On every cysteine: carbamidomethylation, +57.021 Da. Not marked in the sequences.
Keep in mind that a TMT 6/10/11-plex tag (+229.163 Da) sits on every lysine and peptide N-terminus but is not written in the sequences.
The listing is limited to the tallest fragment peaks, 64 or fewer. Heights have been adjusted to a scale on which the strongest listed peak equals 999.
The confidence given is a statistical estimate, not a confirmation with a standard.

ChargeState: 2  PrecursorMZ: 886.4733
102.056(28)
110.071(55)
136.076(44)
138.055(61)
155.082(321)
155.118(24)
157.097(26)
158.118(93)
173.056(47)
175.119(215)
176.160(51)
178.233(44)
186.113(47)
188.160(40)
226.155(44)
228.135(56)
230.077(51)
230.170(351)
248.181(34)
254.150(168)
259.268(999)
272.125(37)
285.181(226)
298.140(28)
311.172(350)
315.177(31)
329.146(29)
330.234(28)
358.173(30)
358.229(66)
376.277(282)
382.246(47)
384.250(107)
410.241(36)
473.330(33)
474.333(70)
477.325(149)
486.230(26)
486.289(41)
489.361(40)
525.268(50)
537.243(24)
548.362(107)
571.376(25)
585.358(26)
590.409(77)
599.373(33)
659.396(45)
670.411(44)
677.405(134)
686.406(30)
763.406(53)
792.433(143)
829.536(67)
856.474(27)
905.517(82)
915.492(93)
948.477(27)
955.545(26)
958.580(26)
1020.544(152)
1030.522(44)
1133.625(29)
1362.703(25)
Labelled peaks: [(175.119, "y1 +R"), (915.492, "y8"), (1030.522, "y9 +N[Deamidated]"), (358.229, "b1 +Q"), (486.289, "b3 +AG"), (599.373, "b4 +I"), (670.411, "b5 +A"), (856.474, "b7 +AN[Deamidated]"), (955.545, "b8 +V"), (330.234, "a1"), (571.376, "a4"), (102.056, "E immonium"), (230.170, "intact tag")]
Putative peptide: QAGIAAN[Deamidated]VVAEINDR isolated at M+1
Match probability: 50%
Observed mass: 1770.932 Da (M+1 peak)

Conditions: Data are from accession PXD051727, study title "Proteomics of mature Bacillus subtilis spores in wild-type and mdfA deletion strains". Organism(s): Bacillus subtilis PY79. Sample details: strain: PY79; material: mature spores; extract: high pH reversed-phase peptide fraction; fraction: 1. Digestion of the proteins employed trypsin. Mass spectrometer used: Orbitrap Fusion.